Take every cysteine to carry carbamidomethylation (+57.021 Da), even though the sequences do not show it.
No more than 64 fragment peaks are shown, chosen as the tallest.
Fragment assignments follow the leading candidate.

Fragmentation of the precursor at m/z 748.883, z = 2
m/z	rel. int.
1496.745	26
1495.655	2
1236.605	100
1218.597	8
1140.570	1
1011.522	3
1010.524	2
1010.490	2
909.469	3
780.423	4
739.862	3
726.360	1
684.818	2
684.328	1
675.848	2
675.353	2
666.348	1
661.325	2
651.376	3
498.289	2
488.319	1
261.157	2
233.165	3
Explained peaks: y4 = 488.319, y5 +Y = 651.376, y6 +E = 780.423, y7 +E = 909.469, y8 +T = 1010.524, y10 +PE = 1236.605, y11 2+ +L = 675.353, b2 +FL = 261.157, y10-H2O = 1218.597, y11-H2O 2+ = 666.348, a2 = 233.165, y11 2+ iso1 = 675.848
Putative IDs:
  FLPETEEYLLSR: confident
Modifications: none
Formula: C69H105N15O22
Bond coverage: 7 of 11
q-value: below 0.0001
Protein match: ATP-dependent nuclease subunit B-like protein (Amuc_1562, B2ULJ6)
Residues: 372-383
Species: Akkermansia muciniphila

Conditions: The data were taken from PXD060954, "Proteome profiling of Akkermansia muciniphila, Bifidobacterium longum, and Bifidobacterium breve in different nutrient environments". This sample is of Akkermansia muciniphila ATCC BAA-835 origin. The sample: strain: ATCC BAA-835; treatment: monoculture; medium: BHI base medium; material: cell pellet; time: 24 h. Peptides were produced with trypsin as the protease. Measurements were performed with timsTOF Pro as the instrument.